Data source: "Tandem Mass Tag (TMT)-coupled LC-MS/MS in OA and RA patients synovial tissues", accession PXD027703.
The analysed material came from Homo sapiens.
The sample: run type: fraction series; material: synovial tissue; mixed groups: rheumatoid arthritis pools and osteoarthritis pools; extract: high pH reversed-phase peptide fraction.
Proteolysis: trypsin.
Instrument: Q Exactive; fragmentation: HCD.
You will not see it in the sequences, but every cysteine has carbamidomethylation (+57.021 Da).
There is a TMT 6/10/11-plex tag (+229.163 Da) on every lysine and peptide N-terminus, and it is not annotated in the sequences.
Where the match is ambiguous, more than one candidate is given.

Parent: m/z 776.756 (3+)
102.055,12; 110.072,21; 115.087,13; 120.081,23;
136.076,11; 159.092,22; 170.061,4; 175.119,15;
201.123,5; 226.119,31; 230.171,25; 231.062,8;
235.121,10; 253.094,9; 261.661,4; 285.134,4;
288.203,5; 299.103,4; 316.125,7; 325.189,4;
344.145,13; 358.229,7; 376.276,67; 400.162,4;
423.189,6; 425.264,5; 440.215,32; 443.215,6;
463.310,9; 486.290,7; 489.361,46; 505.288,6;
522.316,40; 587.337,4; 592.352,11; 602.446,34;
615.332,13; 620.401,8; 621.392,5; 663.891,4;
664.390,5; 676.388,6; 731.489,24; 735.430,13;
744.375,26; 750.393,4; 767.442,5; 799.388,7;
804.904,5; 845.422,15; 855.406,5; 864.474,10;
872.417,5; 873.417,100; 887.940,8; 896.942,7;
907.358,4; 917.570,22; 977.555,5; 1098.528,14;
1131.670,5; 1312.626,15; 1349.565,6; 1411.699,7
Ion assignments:
m/z 376.276: y1
m/z 489.361: y2
m/z 602.446: y3
m/z 731.489: y4
m/z 917.570: y5
m/z 1131.670: y7
m/z 358.229: b1
m/z 486.290: b2
m/z 615.332: b3
m/z 744.375: b4
m/z 873.417: b5
m/z 1098.528: b7
m/z 1312.626: b9
m/z 1411.699: b10
m/z 855.406: b5-H2O
m/z 587.337: a3
m/z 845.422: a5
m/z 226.119: internal PQ
m/z 325.189: internal PQV
m/z 440.215: internal PQVD
m/z 102.055: E immonium
m/z 159.092: W immonium
m/z 230.171: cleaved tag
First choice: QQEEEPQVDVWELLK
Estimated probability: 0.99
Elemental formula: C99[13C]8H168N22[15N]2O33 | Matched intensity: 60% | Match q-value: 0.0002 | Protein: Myosin-binding protein C, slow-type (MYBPC1, Q00872) | Position in protein: 201-215 | Species: Homo sapiens